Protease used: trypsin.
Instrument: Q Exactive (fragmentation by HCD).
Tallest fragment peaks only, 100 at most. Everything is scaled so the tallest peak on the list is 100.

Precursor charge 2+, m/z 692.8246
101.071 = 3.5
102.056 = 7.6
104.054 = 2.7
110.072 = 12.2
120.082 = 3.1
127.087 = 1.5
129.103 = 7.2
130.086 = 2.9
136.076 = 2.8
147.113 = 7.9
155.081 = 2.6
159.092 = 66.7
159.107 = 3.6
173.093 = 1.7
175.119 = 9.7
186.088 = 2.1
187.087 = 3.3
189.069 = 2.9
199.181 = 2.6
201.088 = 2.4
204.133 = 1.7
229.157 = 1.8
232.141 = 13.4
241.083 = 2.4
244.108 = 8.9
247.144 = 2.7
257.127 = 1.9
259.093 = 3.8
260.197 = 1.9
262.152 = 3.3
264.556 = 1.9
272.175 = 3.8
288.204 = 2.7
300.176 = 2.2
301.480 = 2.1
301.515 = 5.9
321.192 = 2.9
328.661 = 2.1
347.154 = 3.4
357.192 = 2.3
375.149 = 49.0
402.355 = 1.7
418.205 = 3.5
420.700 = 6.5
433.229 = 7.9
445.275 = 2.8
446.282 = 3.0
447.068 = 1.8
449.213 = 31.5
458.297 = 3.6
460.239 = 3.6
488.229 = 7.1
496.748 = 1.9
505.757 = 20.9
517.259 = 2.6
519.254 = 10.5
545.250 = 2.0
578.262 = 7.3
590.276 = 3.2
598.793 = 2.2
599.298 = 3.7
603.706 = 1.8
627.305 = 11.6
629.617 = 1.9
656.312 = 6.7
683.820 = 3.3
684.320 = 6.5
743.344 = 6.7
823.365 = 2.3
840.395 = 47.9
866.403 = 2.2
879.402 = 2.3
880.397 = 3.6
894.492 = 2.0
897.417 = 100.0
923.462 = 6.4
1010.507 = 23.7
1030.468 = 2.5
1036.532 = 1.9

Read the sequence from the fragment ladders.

Taking the precursor at m/z 692.8246 with its charge of 2+, we get a neutral mass of 1383.635 Da.

y series, read from the C-terminus, beginning at water plus a proton (19.018):
y1 175.119: +156.101 = R
y2 232.141: +57.022 = G
y(n) 418.205: +186.064 = a gap consistent with W, or A + D, or E + G
y(n) 519.254: +101.049 = T
y(n) 656.312: +137.058 = H
y(n) 743.344: +87.032 = S
y(n) 840.395: +97.051 = P
y(n) 897.417: +57.022 = G
y(n) 1010.507: +113.090 = L/I
Intact peptide (MH+) less the final y ion: 374.13 = a gap that this step does not resolve

We read the b series from the N-terminus, starting from a proton (1.007):
b2 189.069: +188.062 = a gap consistent with G + M, or S + T
b3 375.149: +186.080 = W
b4 488.229: +113.080 = L/I
b5 545.250: +57.021 = G
b(n) 866.403: +321.153 = a gap that this step does not resolve

These singly charged ions give only part of the sequence: [188.062]WLGPSHT[186.064]GR. Any L could be I.

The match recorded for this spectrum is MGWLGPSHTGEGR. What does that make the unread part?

Gap 188.062 -> MG (188.062)
Gap 186.064 -> GE (186.064)
Calculated mass 1383.635 Da; observed 1383.635 Da.

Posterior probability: 99%
Fragment annotation: {"imm(E)": 102.06, "imm(M)": 104.05, "imm(H)": 110.07, "int. GP-28": 127.09, "int. GP": 155.08, "imm(W)": 159.09, "y1": 175.12, "b2": 189.07, "y2": 232.14, "int. GW": 244.11, "y6^2+": 328.66, "a3": 347.15, "int. GWL": 357.19, "b3": 375.15, "y4": 418.21, "y8^2+": 420.70, "y9^2+": 449.21, "a4": 460.24, "b4": 488.23, "y10-18^2+": 496.75, "y10^2+": 505.76, "a5": 517.26, "y5": 519.25, "b5": 545.25, "y11-17^2+": 590.28, "y11^2+": 598.79, "y12^2+": 627.31, "y6": 656.31, "parent-18^2+": 683.82, "parent-17^2+": 684.32, "y7": 743.34, "y8-17": 823.37, "y8": 840.40, "b8": 866.40, "y9-18": 879.40, "y9-17": 880.40, "y9": 897.42, "y10": 1010.51}